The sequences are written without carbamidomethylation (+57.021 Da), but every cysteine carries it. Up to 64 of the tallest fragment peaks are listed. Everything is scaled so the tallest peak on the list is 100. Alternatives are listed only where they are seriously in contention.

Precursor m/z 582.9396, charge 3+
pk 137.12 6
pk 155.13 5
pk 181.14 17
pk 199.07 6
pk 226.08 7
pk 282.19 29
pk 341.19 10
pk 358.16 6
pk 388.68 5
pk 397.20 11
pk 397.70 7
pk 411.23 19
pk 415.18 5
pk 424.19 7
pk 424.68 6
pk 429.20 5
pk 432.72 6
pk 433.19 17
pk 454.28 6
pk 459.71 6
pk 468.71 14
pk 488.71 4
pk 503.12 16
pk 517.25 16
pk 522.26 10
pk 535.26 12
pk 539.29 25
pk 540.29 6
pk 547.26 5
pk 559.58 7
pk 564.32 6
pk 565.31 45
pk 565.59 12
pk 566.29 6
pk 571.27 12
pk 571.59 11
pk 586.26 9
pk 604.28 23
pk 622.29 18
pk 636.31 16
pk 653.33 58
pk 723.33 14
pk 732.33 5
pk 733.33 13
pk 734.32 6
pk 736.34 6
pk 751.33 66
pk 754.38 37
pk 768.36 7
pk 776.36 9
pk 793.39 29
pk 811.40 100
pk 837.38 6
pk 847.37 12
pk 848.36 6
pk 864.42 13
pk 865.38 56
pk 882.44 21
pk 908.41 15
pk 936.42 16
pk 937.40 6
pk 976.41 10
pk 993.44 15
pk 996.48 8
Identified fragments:
m/z 181.14: y1
m/z 282.19: y2
m/z 397.20: y7-H2O 2+
m/z 397.70: y7-NH3 2+
m/z 411.23: y3
m/z 424.19: b8-H2O 2+
m/z 424.68: b8-NH3 2+
m/z 432.72: y8-H2O 2+
m/z 433.19: b8 2+
m/z 459.71: b9-H2O 2+
m/z 468.71: b9 2+
m/z 488.71: b10-NH3 2+
m/z 517.25: b5-H2O
m/z 522.26: y4-NH3
m/z 535.26: b5
m/z 539.29: y4
m/z 604.28: b6-H2O
m/z 622.29: b6
m/z 636.31: y5-NH3
m/z 653.33: y5
m/z 723.33: a7
m/z 733.33: b14 2+
m/z 734.32: b7-NH3
m/z 751.33: b7
m/z 754.38: y6
m/z 793.39: y7-H2O
m/z 811.40: y7
m/z 837.38: a8
m/z 847.37: b8-H2O
m/z 848.36: b8-NH3
m/z 864.42: y8-H2O
m/z 865.38: b8
m/z 882.44: y8
m/z 908.41: a9
m/z 936.42: b9
m/z 976.41: b10-NH3
m/z 993.44: b10
m/z 996.48: y9
Rank 1: EGR[+6.0201]GESENAGTNQETR[+6.0201] (near certain, 99%)
Mods: a heavy SILAC label on R3 and a heavy SILAC label on R16 | Formula: C53[13C]12H107N25O31 | Calculated monoisotopic mass: 1745.7967 Da | Error: +0.1 ppm | Intensity explained: 77% | Cleavages seen: 11 of 15 | Protein: Serine/arginine-rich splicing factor 4 (SRSF4, Q08170) | Taxon: Homo sapiens | Order not shown by the fragments: E1-E5

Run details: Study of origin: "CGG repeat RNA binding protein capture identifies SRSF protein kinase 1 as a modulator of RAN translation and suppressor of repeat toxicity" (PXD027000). The material is from Homo sapiens. Experimental condition: strain: HEK293T; material: cells; extract: FLAG pull-down of PP7-tagged RNA. The protein sample was treated with trypsin for digestion. Instrument: Orbitrap Fusion; fragmentation: HCD.